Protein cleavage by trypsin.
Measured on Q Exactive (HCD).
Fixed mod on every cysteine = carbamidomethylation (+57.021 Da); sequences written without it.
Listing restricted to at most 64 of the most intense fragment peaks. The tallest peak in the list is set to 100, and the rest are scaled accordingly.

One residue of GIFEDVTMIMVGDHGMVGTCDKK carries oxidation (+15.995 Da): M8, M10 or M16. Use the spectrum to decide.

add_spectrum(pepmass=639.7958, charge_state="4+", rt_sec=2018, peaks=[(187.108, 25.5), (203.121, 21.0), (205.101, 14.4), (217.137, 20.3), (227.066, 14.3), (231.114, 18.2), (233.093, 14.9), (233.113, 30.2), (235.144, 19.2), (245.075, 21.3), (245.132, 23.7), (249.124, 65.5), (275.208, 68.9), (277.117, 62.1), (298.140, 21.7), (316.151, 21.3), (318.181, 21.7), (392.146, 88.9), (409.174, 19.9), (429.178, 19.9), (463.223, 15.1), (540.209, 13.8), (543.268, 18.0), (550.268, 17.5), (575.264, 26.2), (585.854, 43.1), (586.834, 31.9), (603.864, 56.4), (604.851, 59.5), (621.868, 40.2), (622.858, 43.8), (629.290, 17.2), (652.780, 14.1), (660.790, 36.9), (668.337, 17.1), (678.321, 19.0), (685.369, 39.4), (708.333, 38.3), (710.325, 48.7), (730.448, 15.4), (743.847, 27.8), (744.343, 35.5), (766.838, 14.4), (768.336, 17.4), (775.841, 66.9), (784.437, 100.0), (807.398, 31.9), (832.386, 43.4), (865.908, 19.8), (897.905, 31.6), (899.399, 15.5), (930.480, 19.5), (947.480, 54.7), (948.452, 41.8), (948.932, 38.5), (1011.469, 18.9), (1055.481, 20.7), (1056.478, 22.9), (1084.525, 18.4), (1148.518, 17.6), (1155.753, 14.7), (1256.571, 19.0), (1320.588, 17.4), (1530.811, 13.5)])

The location is M16: GIFEDVTMIMVGDHGM(ox)VGTCDKK. y12 2+ at 660.790, y13 2+ at 710.325 and y9 at 1011.469: consistent with M16, not with M10. Looking at y13 2+ at 710.325, y14 2+ at 775.841 and y15 2+ at 832.386, the match is with M16, not with M8.

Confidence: firm
Assignments: 392.15 int. FED, 275.21 y2, 775.84 y14 2+, 710.33 y13 2+, 832.39 y15 2+, 708.33 y6, 660.79 y12 2+, 744.34 b7-H2O, 807.40 y7, 897.91 y16 2+, 743.85 y14-CH4SO 2+, 187.11 y3-NH3 2+, 298.14 int. DVT-H2O, 318.18 b3, 316.15 int. DVT, 1055.48 y19 2+, 865.91 y16-CH4SO 2+, 678.32 y13-CH4SO 2+, 1256.57 y12-CH4SO, 1011.47 y9, 1084.53 y10-CH4SO, 1148.52 y10, 550.27 y4, 1320.59 y12, 766.84 y14-H2O 2+